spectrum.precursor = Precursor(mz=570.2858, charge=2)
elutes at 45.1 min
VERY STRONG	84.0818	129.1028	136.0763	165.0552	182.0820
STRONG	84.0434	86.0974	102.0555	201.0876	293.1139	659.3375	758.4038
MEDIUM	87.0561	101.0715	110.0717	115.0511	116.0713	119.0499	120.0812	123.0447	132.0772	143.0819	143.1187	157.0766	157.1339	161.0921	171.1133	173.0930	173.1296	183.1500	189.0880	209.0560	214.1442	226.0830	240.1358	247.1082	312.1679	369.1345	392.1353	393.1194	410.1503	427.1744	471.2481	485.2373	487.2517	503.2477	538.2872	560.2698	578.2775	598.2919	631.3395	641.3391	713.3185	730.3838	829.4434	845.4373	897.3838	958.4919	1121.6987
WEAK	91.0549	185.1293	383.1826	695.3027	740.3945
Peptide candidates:
- STDKAGVVAEY (secure)
PTMs: none | Formula: C49H78N12O19 | Bond coverage: 7 of 10 | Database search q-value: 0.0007 | Neutral mass: 1138.557 Da | Residues the ladder does not order: S1-T2, D3-A5
Annotated peaks: y1 = 182.0820, b2 = 189.0880, b5 = 503.2477, b6 = 560.2698, b7 = 659.3375, b8 = 758.4038, b9 = 829.4434, b10 = 958.4919, y2-H2O = 293.1139, b5-H2O = 485.2373, b8-H2O = 740.3945, a2 = 161.0921, a7 = 631.3395, E-H2O immonium = 84.0434, K-NH3 immonium = 84.0818, E immonium = 102.0555, Y immonium = 136.0763

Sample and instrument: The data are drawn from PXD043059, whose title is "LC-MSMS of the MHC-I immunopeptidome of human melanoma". The sample analysed here came from Homo sapiens. Experimental condition: extract: MHC class I immunoprecipitated peptides. These peptides were analyzed without prior protease digestion. Tandem mass spectra were obtained on orbitrap.